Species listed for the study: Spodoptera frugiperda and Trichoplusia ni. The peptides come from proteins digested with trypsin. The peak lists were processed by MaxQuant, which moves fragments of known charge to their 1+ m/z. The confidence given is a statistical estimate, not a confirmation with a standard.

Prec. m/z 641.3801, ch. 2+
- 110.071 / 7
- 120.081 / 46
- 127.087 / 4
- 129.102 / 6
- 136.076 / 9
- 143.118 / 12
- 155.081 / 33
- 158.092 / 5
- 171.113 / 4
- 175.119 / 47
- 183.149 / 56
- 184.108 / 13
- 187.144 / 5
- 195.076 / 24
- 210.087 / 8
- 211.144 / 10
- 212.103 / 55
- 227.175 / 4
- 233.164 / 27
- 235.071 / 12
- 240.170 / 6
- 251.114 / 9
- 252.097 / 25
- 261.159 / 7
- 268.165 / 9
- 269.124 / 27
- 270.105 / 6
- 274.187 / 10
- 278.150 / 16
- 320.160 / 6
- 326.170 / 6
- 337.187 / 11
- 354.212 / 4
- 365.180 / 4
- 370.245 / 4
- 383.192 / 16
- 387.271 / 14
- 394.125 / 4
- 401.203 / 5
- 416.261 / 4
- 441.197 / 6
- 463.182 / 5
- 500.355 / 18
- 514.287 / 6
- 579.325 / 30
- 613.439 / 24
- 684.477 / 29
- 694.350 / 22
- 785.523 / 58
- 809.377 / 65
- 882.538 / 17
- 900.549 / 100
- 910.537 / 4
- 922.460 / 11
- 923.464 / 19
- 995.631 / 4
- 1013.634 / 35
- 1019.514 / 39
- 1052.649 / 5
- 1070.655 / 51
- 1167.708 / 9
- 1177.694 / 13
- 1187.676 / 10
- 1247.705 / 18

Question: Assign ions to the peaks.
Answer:
y1 175.12
y2 274.19
y3 387.27
y4 500.36
y5 613.44
y6 684.48
y7 785.52
y8 900.55
y9 1013.63
y10 1070.66
y11 1167.71
b2 212.10
b3 269.12
y1-NH3 158.09
y3-NH3 370.25
y8-H2O 882.54
y9-H2O 995.63
y10-H2O 1052.65
b2-NH3 195.08
b3-H2O 251.11
b3-NH3 252.10
b4-NH3 365.18
a2 184.11
internal PG-CO 127.09
internal GI-CO 143.12
internal PG 155.08
internal GI 171.11
internal LL 227.18
internal PGI 268.17
internal PGID 383.19
internal IDTA 401.20

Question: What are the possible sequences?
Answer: NPGIDTALLLVR
Conf.: 99%

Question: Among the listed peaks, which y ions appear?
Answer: y1, y2, y3, y4, y5, y6, y7, y8, y9, y10 and y11.

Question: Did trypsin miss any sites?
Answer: None were missed.

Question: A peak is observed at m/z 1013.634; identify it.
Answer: The peak at m/z 1013.634 comes from y9, that is, the last 9 residues (IDTALLLVR), charge 1+.

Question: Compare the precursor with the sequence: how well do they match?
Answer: With a calculated m/z of 641.3799, the error comes to +0.3 ppm.